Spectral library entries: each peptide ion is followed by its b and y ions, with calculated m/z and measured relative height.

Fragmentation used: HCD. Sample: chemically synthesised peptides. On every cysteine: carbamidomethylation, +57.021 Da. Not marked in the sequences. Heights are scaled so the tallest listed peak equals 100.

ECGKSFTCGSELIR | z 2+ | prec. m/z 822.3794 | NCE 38
<peaks>
m_z:175.119 | i:28 | label:y1
m_z:288.203 | i:6 | label:y2
m_z:290.081 | i:9 | label:b2
m_z:347.102 | i:5 | label:b3
m_z:401.287 | i:12 | label:y3
m_z:530.330 | i:4 | label:y4
m_z:562.229 | i:3 | label:b5
m_z:617.362 | i:5 | label:y5
m_z:649.332 | i:5 | label:y11(2+)
m_z:674.383 | i:24 | label:y6
m_z:677.843 | i:3 | label:y12(2+)
m_z:834.414 | i:30 | label:y7
m_z:935.461 | i:54 | label:y8
m_z:1082.530 | i:52 | label:y9
m_z:1169.562 | i:100 | label:y10
m_z:1354.678 | i:19 | label:y12
</peaks>

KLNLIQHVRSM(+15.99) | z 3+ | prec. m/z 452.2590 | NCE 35
<peaks>
m_z:166.053 | i:12 | label:y1
m_z:242.186 | i:7 | label:b2
m_z:253.085 | i:10 | label:y2
m_z:323.160 | i:38 | label:y5(2+)
m_z:356.229 | i:10 | label:b3
m_z:387.190 | i:10 | label:y6(2+)
m_z:409.186 | i:52 | label:y3
m_z:443.732 | i:22 | label:y7(2+)
m_z:469.313 | i:38 | label:b4
m_z:473.795 | i:2 | label:b8(2+)
m_z:500.274 | i:21 | label:y8(2+)
m_z:508.255 | i:87 | label:y4
m_z:557.295 | i:48 | label:y9(2+)
m_z:582.397 | i:19 | label:b5
m_z:613.837 | i:49 | label:y10(2+)
m_z:645.314 | i:100 | label:y5
m_z:710.456 | i:7 | label:b6
m_z:773.372 | i:69 | label:y6
m_z:847.515 | i:1 | label:b7
m_z:886.456 | i:23 | label:y7
m_z:999.540 | i:6 | label:y8
m_z:1113.583 | i:1 | label:y9
</peaks>

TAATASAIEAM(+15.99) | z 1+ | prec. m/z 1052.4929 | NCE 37
<peaks>
m_z:166.053 | i:79 | label:y1
m_z:173.092 | i:100 | label:b2
m_z:237.090 | i:62 | label:y2
m_z:244.129 | i:72 | label:b3
m_z:345.177 | i:25 | label:b4
m_z:416.214 | i:7 | label:b5
m_z:503.246 | i:11 | label:b6
m_z:574.283 | i:14 | label:b7
</peaks>

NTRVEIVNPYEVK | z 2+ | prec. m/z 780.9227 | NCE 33
<peaks>
m_z:147.113 | i:23 | label:y1
m_z:216.098 | i:1 | label:b2
m_z:246.181 | i:34 | label:y2
m_z:372.199 | i:4 | label:b3
m_z:375.224 | i:9 | label:y3
m_z:406.735 | i:4 | label:b7(2+)
m_z:463.756 | i:22 | label:b8(2+)
m_z:471.267 | i:2 | label:b4
m_z:512.283 | i:20 | label:b9(2+)
m_z:593.814 | i:3 | label:b10(2+)
m_z:600.310 | i:11 | label:b5
m_z:635.340 | i:23 | label:y5
m_z:658.336 | i:6 | label:b11(2+)
m_z:713.394 | i:15 | label:b6
m_z:749.383 | i:9 | label:y6
m_z:812.462 | i:30 | label:b7
m_z:848.451 | i:4 | label:y7
m_z:926.505 | i:100 | label:b8
m_z:961.535 | i:3 | label:y8
m_z:1023.558 | i:2 | label:b9
m_z:1090.578 | i:3 | label:y9
m_z:1186.621 | i:13 | label:b10
m_z:1189.646 | i:2 | label:y10
m_z:1315.664 | i:56 | label:b11
m_z:1414.733 | i:9 | label:b12
</peaks>

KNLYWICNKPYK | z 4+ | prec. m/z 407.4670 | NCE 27
<peaks>
m_z:147.113 | i:5 | label:y1
m_z:243.145 | i:1 | label:b2
m_z:308.165 | i:1 | label:y7(3+)
m_z:310.176 | i:2 | label:y2
m_z:325.187 | i:1 | label:y5(2+)
m_z:353.190 | i:1 | label:b5(2+)
m_z:356.229 | i:6 | label:b3
m_z:370.192 | i:1 | label:y8(3+)
m_z:405.202 | i:9 | label:y6(2+)
m_z:407.229 | i:100 | label:y3
m_z:461.744 | i:9 | label:y7(2+)
m_z:462.241 | i:5 | label:y10(3+)
m_z:519.293 | i:4 | label:b4
m_z:554.784 | i:5 | label:y8(2+)
m_z:636.316 | i:1 | label:y9(2+)
m_z:649.367 | i:2 | label:y5
m_z:705.372 | i:1 | label:b5
m_z:809.397 | i:4 | label:y6
m_z:922.482 | i:1 | label:y7
</peaks>

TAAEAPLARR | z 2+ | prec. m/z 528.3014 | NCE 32
<peaks>
m_z:173.092 | i:63 | label:b2
m_z:175.119 | i:48 | label:y1
m_z:244.129 | i:36 | label:b3
m_z:306.701 | i:26 | label:y5(2+)
m_z:331.220 | i:2 | label:y2
m_z:342.219 | i:100 | label:y6(2+)
m_z:373.172 | i:24 | label:b4
m_z:402.257 | i:3 | label:y3
m_z:406.741 | i:11 | label:y7(2+)
m_z:442.259 | i:35 | label:y8(2+)
m_z:444.209 | i:8 | label:b5
m_z:477.778 | i:24 | label:y9(2+)
m_z:515.341 | i:3 | label:y4
m_z:612.394 | i:59 | label:y5
m_z:683.431 | i:23 | label:y6
m_z:812.474 | i:15 | label:y7
m_z:881.484 | i:14 | label:b9
m_z:883.511 | i:17 | label:y8
m_z:954.548 | i:2 | label:y9
</peaks>

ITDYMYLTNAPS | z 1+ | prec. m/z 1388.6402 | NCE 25
<peaks>
m_z:493.229 | i:6 | label:b4
m_z:624.270 | i:6 | label:b5
m_z:787.333 | i:36 | label:b6
m_z:900.417 | i:17 | label:b7
m_z:1115.508 | i:11 | label:b9
m_z:1186.545 | i:100 | label:b10
</peaks>

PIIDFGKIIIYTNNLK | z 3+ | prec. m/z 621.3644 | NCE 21
<peaks>
m_z:147.113 | i:5 | label:y1
m_z:211.144 | i:47 | label:b2
m_z:260.197 | i:3 | label:y2
m_z:324.228 | i:11 | label:b3
m_z:376.701 | i:9 | label:y6(2+)
m_z:386.224 | i:6 | label:b7(2+)
m_z:433.243 | i:11 | label:y7(2+)
m_z:439.255 | i:9 | label:b4
m_z:442.766 | i:27 | label:b8(2+)
m_z:488.283 | i:6 | label:y4
m_z:489.785 | i:4 | label:y8(2+)
m_z:499.308 | i:31 | label:b9(2+)
m_z:555.850 | i:24 | label:b10(2+)
m_z:586.324 | i:8 | label:b5
m_z:589.330 | i:27 | label:y5
m_z:637.381 | i:6 | label:b11(2+)
m_z:638.885 | i:6 | label:y11(2+)
m_z:643.345 | i:5 | label:b6
m_z:712.419 | i:14 | label:y12(2+)
m_z:752.394 | i:53 | label:y6
m_z:769.932 | i:31 | label:y13(2+)
m_z:771.440 | i:15 | label:b7
m_z:801.948 | i:5 | label:b14(2+)
m_z:826.475 | i:100 | label:y14(2+)
m_z:865.478 | i:37 | label:y7
m_z:883.017 | i:13 | label:y15(2+)
m_z:884.524 | i:13 | label:b8
m_z:978.562 | i:14 | label:y8
m_z:997.608 | i:9 | label:b9
m_z:1091.646 | i:6 | label:y9
</peaks>

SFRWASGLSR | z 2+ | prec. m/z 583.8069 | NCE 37
<peaks>
m_z:175.119 | i:64 | label:y1
m_z:235.108 | i:27 | label:b2
m_z:262.151 | i:7 | label:y2
m_z:375.235 | i:2 | label:y3
m_z:391.209 | i:33 | label:b3
m_z:432.257 | i:11 | label:y4
m_z:466.757 | i:11 | label:y8(2+)
m_z:519.289 | i:39 | label:y5
m_z:540.291 | i:4 | label:y9(2+)
m_z:577.288 | i:6 | label:b4
m_z:590.326 | i:64 | label:y6
m_z:648.325 | i:8 | label:b5
m_z:735.357 | i:8 | label:b6
m_z:776.405 | i:100 | label:y7
m_z:792.379 | i:40 | label:b7
m_z:905.463 | i:27 | label:b8
m_z:992.495 | i:13 | label:b9
</peaks>

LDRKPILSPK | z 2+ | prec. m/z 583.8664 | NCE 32
<peaks>
m_z:147.113 | i:15 | label:y1
m_z:229.118 | i:1 | label:b2
m_z:244.166 | i:100 | label:y2
m_z:331.198 | i:23 | label:y3
m_z:362.229 | i:1 | label:b6(2+)
m_z:385.219 | i:5 | label:b3
m_z:418.771 | i:1 | label:b7(2+)
m_z:444.282 | i:4 | label:y4
m_z:462.287 | i:4 | label:b8(2+)
m_z:469.811 | i:23 | label:y8(2+)
m_z:510.814 | i:7 | label:b9(2+)
m_z:513.314 | i:5 | label:b4
m_z:527.324 | i:1 | label:y9(2+)
m_z:610.367 | i:1 | label:b5
m_z:654.419 | i:4 | label:y6
m_z:723.451 | i:8 | label:b6
m_z:782.513 | i:3 | label:y7
m_z:836.535 | i:21 | label:b7
m_z:923.567 | i:30 | label:b8
</peaks>

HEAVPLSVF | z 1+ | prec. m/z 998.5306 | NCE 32
<peaks>
m_z:267.109 | i:46 | label:b2
m_z:338.146 | i:65 | label:b3
m_z:352.187 | i:2 | label:y3
m_z:437.214 | i:100 | label:b4
m_z:534.267 | i:2 | label:b5
m_z:562.324 | i:35 | label:y5
m_z:647.351 | i:7 | label:b6
m_z:661.392 | i:5 | label:y6
m_z:734.383 | i:10 | label:b7
m_z:833.452 | i:8 | label:b8
</peaks>

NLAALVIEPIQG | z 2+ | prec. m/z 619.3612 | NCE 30
<peaks>
m_z:204.098 | i:100 | label:y2
m_z:228.134 | i:72 | label:b2
m_z:299.171 | i:73 | label:b3
m_z:370.208 | i:78 | label:b4
m_z:414.235 | i:89 | label:y4
m_z:483.293 | i:50 | label:b5
m_z:543.277 | i:13 | label:y5
m_z:582.361 | i:73 | label:b6
m_z:695.445 | i:14 | label:b7
m_z:824.488 | i:21 | label:b8
</peaks>